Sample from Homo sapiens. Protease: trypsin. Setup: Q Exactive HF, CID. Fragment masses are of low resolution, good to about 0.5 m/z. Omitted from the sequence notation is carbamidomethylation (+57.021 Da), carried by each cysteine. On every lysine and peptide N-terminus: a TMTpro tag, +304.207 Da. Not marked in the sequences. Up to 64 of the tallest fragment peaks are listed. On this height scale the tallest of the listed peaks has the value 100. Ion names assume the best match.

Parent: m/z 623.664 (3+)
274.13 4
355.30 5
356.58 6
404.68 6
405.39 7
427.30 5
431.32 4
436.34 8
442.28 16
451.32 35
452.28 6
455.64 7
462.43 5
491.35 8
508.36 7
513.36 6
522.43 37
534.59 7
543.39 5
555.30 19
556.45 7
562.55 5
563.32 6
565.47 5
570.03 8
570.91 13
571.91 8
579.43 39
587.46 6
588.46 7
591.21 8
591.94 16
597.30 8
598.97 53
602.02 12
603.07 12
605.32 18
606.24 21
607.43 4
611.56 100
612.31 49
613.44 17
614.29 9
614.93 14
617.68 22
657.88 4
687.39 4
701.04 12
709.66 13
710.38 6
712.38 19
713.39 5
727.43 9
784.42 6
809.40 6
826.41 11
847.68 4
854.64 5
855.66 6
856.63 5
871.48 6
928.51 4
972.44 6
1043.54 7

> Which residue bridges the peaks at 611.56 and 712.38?
The gap comes to 100.82. The residue that fits is threonine (T), residue mass 101.05.

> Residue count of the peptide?
A total of 12 residues.

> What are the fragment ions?
y1 = 451.32, y2 = 611.56, y3 = 712.38, y4 = 826.41, y7(2+) = 543.39, y10(2+) = 657.88, b1 = 442.28, b2 = 555.30, b4 = 727.43, b5 = 784.42, b6 = 871.48, b6(2+) = 436.34, b7 = 928.51, b8 = 1043.54, b8(2+) = 522.43, b9(2+) = 579.43, b11(2+) = 709.66, y4-NH3 = 809.40, b11-H2O(2+) = 701.04, prec-H2O(3+) = 617.68, y1 13C = 452.28, b2 13C = 556.45, y3 13C = 713.39

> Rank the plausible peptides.
HIATGSGDNTCK
Confidence: near certain, 99%
Alternative assignments: -

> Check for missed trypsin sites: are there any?
Zero missed sites.

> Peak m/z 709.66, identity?
At m/z 709.66 the ion is b11(2+), which denotes the first 11 residues (HIATGSGDNTC), charge 2+.

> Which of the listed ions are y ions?
y1, y2, y3, y4, y7 and y10.